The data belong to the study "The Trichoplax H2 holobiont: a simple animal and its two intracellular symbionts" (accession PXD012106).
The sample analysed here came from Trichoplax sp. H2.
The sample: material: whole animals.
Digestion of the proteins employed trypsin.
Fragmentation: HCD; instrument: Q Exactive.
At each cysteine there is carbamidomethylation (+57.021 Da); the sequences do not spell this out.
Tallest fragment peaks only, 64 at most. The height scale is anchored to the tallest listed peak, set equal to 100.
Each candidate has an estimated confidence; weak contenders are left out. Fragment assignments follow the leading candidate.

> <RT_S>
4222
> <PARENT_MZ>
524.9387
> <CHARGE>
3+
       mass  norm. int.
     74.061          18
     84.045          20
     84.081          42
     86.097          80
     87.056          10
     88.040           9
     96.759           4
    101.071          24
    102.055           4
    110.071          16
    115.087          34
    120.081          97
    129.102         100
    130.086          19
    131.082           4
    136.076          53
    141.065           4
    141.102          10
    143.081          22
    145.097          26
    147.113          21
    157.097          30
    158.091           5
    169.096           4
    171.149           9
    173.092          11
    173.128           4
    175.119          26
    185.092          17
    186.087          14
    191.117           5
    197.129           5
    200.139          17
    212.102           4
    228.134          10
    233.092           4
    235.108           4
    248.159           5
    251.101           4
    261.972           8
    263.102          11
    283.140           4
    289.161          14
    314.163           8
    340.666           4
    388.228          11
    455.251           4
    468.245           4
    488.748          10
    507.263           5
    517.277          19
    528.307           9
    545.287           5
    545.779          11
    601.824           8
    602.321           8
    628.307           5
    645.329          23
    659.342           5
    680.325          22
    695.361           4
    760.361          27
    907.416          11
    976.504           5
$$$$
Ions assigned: y1 = 147.113 | y1 2+ = 74.061 | y2 = 248.159 | y4 = 468.245 | y6 = 680.325 | y6 2+ = 340.666 | y9 = 976.504 | y10 2+ = 545.779 | y11 2+ = 602.321 | y12 2+ = 659.342 | b2 = 185.092 | y1-H2O = 129.102 | y1-NH3 = 130.086 | a2 = 157.097 | a3 = 228.134 | internal PAN = 283.140 | imm. K-NH3 = 84.081 | imm. L/I = 86.097 | imm. N = 87.056 | imm. D = 88.040 | imm. Y = 136.076
Ranking: {"SPANINPAKPDGYTK": 0.99}
Theoretical neutral mass: 1571.7944 Da
Matched intensity: 46%
Precursor neutral mass: 1571.794 Da